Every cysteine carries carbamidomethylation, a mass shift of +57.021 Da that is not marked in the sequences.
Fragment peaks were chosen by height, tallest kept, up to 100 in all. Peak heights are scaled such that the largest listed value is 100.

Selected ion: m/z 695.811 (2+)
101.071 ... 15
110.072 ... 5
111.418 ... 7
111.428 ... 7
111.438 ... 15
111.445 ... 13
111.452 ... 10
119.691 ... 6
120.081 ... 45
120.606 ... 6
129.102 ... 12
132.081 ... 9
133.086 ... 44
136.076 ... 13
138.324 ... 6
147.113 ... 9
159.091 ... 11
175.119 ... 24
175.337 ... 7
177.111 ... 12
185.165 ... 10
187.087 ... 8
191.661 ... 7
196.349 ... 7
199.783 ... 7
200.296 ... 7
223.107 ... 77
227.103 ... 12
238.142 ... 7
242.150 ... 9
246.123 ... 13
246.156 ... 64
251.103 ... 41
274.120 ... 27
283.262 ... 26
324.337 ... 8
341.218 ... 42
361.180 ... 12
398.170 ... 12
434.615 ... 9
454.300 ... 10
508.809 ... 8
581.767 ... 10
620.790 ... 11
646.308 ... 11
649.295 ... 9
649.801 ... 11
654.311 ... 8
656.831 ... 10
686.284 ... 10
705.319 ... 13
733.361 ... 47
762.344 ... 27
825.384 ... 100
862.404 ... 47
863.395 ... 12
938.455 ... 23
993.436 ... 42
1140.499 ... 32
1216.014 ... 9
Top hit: SYFMECLVDAR 0.99
Modified residues: only the fixed ones | Bond coverage: 7 of 10 | Measured neutral mass: 1389.607 Da | Order taken from the database: S1-Y2, C6-V8
Labelled peaks:
120.081	imm F
136.076	imm Y
175.119	y1
223.107	a2
246.123	internal CL-28
246.156	y2
251.103	b2
274.120	internal CL
361.180	y3
398.170	b3
733.361	y6
862.404	y7
993.436	y8
1140.499	y9

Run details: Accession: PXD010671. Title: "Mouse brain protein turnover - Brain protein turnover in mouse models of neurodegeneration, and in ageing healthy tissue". Organism of origin: Mus musculus. The sample: medium: heavy lysine (13C6-lysine) diet. Enzymatic digestion was performed using trypsin. Data were collected with HCD fragmentation on Q Exactive.